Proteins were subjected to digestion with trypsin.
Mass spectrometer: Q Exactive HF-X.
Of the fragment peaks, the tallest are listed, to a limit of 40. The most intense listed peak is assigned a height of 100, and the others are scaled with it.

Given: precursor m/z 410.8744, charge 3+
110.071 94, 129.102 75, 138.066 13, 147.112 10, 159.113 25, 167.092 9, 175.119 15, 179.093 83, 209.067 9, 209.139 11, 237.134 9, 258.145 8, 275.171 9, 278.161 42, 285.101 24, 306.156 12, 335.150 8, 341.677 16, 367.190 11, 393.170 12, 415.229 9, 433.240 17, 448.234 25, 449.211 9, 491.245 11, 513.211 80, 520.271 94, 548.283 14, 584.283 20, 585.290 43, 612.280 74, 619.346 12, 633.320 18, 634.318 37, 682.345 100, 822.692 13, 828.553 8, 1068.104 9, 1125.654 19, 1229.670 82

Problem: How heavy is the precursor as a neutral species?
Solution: Take the m/z, subtract 1.00728, multiply what remains by 3, and you get 1229.601 Da.

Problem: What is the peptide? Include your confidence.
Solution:
  HM(+15.99)LDVVSGTQK, probability 90%

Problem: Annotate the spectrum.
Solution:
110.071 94 imm H, 129.102 75 y1-H2O, 138.066 13 n/a, 147.112 10 y1, 159.113 25 n/a, 167.092 9 n/a, 175.119 15 n/a, 179.093 83 n/a, 209.067 9 n/a, 209.139 11 n/a, 237.134 9 n/a, 258.145 8 y2-NH3, 275.171 9 y2, 278.161 42 n/a, 285.101 24 b2, 306.156 12 n/a, 335.150 8 n/a, 341.677 16 n/a, 367.190 11 n/a, 393.170 12 n/a, 415.229 9 y4-H2O, 433.240 17 y4, 448.234 25 n/a, 449.211 9 b4-CH4SO, 491.245 11 n/a, 513.211 80 b4, 520.271 94 y5, 548.283 14 b5-CH4SO, 584.283 20 a5, 585.290 43 n/a, 612.280 74 b5, 619.346 12 y6, 633.320 18 n/a, 634.318 37 n/a, 682.345 100 n/a, 822.692 13 n/a, 828.553 8 n/a, 1068.104 9 n/a, 1125.654 19 n/a, 1229.670 82 n/a

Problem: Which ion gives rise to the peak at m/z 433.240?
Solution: m/z 433.240 corresponds to y4, i.e. the last 4 residues (GTQK), charge 1+.

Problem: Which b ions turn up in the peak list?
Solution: b2, b4 and b5.

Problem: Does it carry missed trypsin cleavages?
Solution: The peptide contains none.

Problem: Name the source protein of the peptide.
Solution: Venom acid phosphatase Acph-1 (Q5BLY5), residues 251 to 261 (other genes whose proteins hold it: 1).